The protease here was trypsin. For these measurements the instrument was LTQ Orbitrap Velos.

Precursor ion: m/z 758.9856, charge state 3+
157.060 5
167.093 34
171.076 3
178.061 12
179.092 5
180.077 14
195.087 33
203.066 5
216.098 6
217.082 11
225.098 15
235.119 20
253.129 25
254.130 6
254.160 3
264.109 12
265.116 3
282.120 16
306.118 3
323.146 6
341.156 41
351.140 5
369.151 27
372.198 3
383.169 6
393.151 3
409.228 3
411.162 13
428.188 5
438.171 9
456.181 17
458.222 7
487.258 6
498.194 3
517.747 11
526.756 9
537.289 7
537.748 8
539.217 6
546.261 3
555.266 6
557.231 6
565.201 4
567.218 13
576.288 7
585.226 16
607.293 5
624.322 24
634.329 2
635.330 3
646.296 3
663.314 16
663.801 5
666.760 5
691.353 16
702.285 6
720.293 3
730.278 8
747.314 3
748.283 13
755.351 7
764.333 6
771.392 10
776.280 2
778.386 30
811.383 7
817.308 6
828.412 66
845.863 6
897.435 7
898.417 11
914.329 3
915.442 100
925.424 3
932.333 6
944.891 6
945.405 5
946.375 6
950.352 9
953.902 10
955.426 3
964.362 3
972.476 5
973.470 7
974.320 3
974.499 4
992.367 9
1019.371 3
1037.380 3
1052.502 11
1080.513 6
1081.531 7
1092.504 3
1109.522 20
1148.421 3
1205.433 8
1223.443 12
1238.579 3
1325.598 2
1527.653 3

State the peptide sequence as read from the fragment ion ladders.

The precursor, m/z 758.9856 with charge state 3+, has neutral mass 2273.935 Da.

y series | from C-terminus | start H2O + H+ (19.018):
y2 253.129: +234.111 = a gap that fits A + Y, or F + S, or H + P (order open)
y3 409.228: +156.099 = R
y4 537.289: +128.061 = Q
y5 624.322: +87.033 = S
y6 771.392: +147.070 = F
y7 828.412: +57.020 = G
y8 915.442: +87.030 = S
y9 1052.502: +137.060 = H
y10 1109.522: +57.020 = G
y11 1238.579: +129.057 = E
y12 1325.598: +87.019 = S
y14 1527.653: +202.055 = a gap that fits D + S (order open)
Final y -> MH+: 747.29 = residues not identified by this step

Reading the b ions from the N-terminus, with a proton (1.007) as the start:
b 369.151: +368.144 = residues not identified by this step
b 456.181: +87.030 = S
b 585.226: +129.045 = E
b 748.283: +163.057 = Y
b 950.352: +202.069 = a gap that fits A + M, or D + S (order open)
b 1037.380: +87.028 = S
b 1223.443: +186.063 = a gap that fits W, or A + D, or E + G (order open)

Putting the steps together: [gap 368.144]SEY[gap 202.069]SEGHSGFSQR[gap 234.111]. This is not a full sequence.

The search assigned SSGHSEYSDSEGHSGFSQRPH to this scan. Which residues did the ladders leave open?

368.144: SSGH, 368.144 by calculation
202.069: SD, 202.059 by calculation
234.111: PH, 234.112 by calculation
Calculated mass 2273.932 Da; observed 2273.935 Da.

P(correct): 99%
Annotation:
y8	915.442
y7	828.412
a4	341.156
int GH-CO	167.093
int GH	195.087
b4	369.151
y2	253.129
y5	624.322
y10	1109.522
y2-H2O	235.119
b5	456.181
b6	585.226
int SGH	282.120
int HS	225.098
b6-H2O	567.218
b7	748.283
int GHSE	411.162
int SGH-H2O	264.109
b12	1223.443
y9	1052.502
y9-H2O^2	517.747
y8-NH3	898.417
int SE	217.082
y6	771.392
y17^2	953.902
b9	950.352
b5-H2O	438.171
y9^2	526.756
b12-H2O	1205.433
b7-H2O	730.278
y8^2	458.222
y7-NH3	811.383
y4	537.289
y8-H2O	897.435
y17-H2O^2	944.891
y14^2	764.333
y15^2	845.863
b8-H2O	817.308
y10^2	555.266
b9-H2O	932.333
a6	557.231
int SQ	216.098
a5	428.188
b2-H2O	157.060
int SD	203.066
y5-NH3	607.293
b4-H2O	351.140
y3	409.228
y11	1238.579
b10	1037.380
b11-H2O	1148.421
int SQR	372.198
y10-H2O^2	546.261
int RP	254.160
y14	1527.653
b10-H2O	1019.371
y10-NH3	1092.504
a7	720.293
y12	1325.598